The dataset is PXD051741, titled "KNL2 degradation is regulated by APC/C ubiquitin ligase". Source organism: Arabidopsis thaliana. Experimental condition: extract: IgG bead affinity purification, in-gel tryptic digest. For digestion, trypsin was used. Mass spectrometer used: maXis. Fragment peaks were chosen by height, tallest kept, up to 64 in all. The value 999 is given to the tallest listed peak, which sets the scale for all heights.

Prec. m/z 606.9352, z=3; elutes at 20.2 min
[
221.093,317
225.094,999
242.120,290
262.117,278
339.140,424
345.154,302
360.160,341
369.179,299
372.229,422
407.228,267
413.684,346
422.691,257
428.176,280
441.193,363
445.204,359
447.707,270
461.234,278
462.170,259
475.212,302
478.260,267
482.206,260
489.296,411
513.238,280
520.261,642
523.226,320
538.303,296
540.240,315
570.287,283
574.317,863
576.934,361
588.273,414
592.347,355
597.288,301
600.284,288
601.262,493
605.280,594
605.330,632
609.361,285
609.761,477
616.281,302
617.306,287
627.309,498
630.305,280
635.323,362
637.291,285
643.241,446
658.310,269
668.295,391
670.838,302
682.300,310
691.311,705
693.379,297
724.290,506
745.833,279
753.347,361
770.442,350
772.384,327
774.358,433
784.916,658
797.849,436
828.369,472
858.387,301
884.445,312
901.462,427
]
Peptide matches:
1) SHNFTVSSMHGDM(+15.99)PQK (highly likely)
Modifications: oxidation on M13 | Share of listed intensity explained: 23% | Cleavages seen: 5 of 15 | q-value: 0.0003 | Neutral mass: 1817.784 Da | Residues whose order the peaks leave open: S1-H2, F4-M9, G11-M13, P14-K16
Assignments: b2 225.094 | b3 339.140 | y3 372.229 | y5-CH4SO 570.287 | prec-NH3³⁺ 601.262 | y5-H2O 616.281 | y6-CH4SO 627.309 | y6 691.311 | b13²⁺ 724.290 | y14²⁺ 797.849 | y7 828.369